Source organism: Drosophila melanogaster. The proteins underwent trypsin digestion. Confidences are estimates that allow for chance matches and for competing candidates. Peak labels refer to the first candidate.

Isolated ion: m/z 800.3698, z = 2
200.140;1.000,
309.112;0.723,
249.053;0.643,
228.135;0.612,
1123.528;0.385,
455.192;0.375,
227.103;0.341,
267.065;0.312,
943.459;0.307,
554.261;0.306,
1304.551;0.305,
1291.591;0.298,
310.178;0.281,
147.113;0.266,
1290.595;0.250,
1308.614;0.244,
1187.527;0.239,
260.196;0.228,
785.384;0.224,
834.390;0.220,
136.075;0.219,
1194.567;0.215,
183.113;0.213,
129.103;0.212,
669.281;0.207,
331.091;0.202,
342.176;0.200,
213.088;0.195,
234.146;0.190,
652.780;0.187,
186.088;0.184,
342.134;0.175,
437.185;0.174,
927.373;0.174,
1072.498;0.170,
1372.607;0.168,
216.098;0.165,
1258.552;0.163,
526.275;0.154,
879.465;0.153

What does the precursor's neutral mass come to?
1598.725 Da [(m/z − 1.00728) × 2].

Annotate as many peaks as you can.
147.113 y1 +K, 310.178 y2 +Y, 785.384 y7, 943.459 y9 +SA, 1072.498 y10 +E, 1187.527 y11 +D, 1258.552 y12 +A, 1372.607 y13 +N, 228.135 b2 +NL, 342.176 b3 +N, 129.103 y1-H2O, 1123.528 y11-CH4SO, 1194.567 y12-CH4SO, 1308.614 y13-CH4SO, 200.140 a2, 136.075 immonium Y

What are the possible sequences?
NLNADESATM(ox)GAVYK
Probability correct: 99%

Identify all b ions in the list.
b2 and b3.

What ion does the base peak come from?
mz=200.140; ion=a2; description=the first 2 residues (NL), charge 1+, minus CO